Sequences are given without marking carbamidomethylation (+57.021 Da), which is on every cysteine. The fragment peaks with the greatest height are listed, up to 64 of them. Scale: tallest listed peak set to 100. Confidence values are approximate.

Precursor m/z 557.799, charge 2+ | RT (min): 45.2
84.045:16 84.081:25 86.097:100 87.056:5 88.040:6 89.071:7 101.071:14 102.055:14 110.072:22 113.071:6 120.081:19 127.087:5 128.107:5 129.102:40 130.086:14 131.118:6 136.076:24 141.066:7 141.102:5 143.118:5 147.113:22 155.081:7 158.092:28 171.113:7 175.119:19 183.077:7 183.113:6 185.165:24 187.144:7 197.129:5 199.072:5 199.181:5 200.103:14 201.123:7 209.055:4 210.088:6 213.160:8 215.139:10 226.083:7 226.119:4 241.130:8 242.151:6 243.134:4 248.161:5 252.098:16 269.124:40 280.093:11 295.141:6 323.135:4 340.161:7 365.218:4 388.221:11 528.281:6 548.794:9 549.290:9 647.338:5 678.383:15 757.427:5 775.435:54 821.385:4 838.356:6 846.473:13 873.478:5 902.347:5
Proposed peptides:
1. [Delta:H(2)C(2)]-NQAPPGLYTK (prob. 0.75)
2. another sequence or form (prob. 0.25)
Measured neutral mass: 1113.583 Da
Marked peaks: 86.097 is immonium L/I; 775.435 is y7; 269.124 is b2; 129.102 is y1-18; 84.081 is immonium K-17; 136.076 is immonium Y; 147.113 is y1; 84.045 is immonium Q-17; 252.098 is b2-17; 678.383 is y6; 200.103 is int. QA; 130.086 is y1-17; 101.071 is immonium Q; 846.473 is y8; 388.221 is y7^2+; 549.290 is prec-17^2+; 548.794 is prec-18^2+; 241.130 is a2; 155.081 is int. PG; 171.113 is int. GL; 141.066 is b1; 340.161 is b3; 113.071 is a1; 528.281 is int. PPGLY; 127.087 is int. PG-28; 757.427 is y7-18; 143.118 is int. GL-28; 87.056 is immonium N; 248.161 is y2; 365.218 is int. PPGL; 323.135 is b3-17

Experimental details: The biological source of the sample is Homo sapiens. enzyme=trypsin. Recorded with HCD fragmentation (instrument: Q Exactive Plus).